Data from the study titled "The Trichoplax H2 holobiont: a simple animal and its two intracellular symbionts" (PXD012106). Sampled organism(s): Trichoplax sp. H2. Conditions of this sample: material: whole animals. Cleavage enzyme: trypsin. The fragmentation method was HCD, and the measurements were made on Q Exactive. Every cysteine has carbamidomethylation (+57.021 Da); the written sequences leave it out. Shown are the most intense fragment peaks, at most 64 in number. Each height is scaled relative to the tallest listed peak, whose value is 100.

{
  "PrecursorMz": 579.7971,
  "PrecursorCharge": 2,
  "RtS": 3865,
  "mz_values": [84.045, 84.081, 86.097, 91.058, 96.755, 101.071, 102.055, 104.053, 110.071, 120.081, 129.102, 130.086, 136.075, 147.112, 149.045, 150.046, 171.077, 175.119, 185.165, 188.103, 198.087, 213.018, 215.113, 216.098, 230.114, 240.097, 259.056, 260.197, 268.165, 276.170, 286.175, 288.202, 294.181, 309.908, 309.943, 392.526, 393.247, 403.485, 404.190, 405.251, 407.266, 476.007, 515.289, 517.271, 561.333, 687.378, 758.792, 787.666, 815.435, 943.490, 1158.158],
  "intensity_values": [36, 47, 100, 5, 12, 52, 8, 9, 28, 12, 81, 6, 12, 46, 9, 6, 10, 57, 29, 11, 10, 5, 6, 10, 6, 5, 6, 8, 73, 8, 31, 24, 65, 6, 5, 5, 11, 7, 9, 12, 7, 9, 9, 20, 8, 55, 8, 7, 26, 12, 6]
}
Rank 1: NTQQGLLNDR
Confidence in the match: 99%
Error: +0.6 ppm
Matched intensity: 38%
Backbone bonds with an ion: 6 of 9
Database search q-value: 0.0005
Protein match: Uncharacterized protein (TRIADDRAFT_59760, B3S6C8)
Residues: 345-354
Order not fixed by the main ion series: N1-T2, G5-L6, N8-D9
Assignments:
86.097: imm. L/I
175.119: y1
687.378: y6
101.071: imm. Q
84.045: imm. Q-NH3
815.435: y7
517.271: y4
943.490: y8
188.103: a2
198.087: b2-H2O
216.098: b2
404.190: y3